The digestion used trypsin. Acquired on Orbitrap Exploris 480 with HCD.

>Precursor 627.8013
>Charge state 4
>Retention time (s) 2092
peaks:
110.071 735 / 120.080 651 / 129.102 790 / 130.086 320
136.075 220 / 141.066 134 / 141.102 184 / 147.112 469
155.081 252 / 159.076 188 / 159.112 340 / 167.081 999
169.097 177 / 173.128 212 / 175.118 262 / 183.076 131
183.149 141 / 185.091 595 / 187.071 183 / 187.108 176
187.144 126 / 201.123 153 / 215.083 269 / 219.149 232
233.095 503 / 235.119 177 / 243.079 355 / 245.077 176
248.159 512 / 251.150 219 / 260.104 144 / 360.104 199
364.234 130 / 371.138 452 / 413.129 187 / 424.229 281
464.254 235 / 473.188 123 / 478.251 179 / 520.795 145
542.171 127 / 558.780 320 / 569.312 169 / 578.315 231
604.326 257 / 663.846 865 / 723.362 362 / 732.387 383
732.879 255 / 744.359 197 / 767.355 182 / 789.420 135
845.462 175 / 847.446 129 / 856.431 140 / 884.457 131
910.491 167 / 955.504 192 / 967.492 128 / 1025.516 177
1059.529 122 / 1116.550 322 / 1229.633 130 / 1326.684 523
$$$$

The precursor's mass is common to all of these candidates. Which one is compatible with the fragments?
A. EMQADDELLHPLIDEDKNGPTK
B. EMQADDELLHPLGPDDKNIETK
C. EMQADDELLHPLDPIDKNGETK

Option: B; peptide: EMQADDELLHPLGPDDKNIETK. b and y ions matched: 10 for A, 13 for B and 10 for C.

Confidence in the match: firm
Matched peaks:
- y1, 147.112
- y2, 248.159
- y5, 604.326
- y7, 847.446
- y7++, 424.229
- y9, 1059.529
- y10, 1116.550
- y10++, 558.780
- y11, 1229.633
- y12, 1326.684
- y12++, 663.846
- y15++, 845.462
- y17++, 967.492
- y1-H2O, 129.102
- y1-NH3, 130.086
- b2-H2O, 243.079
- b3-H2O, 371.138
- a2, 233.095
- int GP, 155.081
- int AD-CO, 159.076
- int AD, 187.071
- int HP, 235.119
- int DE, 245.077
- int LH, 251.150
- int MQ, 260.104
- int DDE, 360.104
- int LLH, 364.234
- int DDEL, 473.188
- imm H, 110.071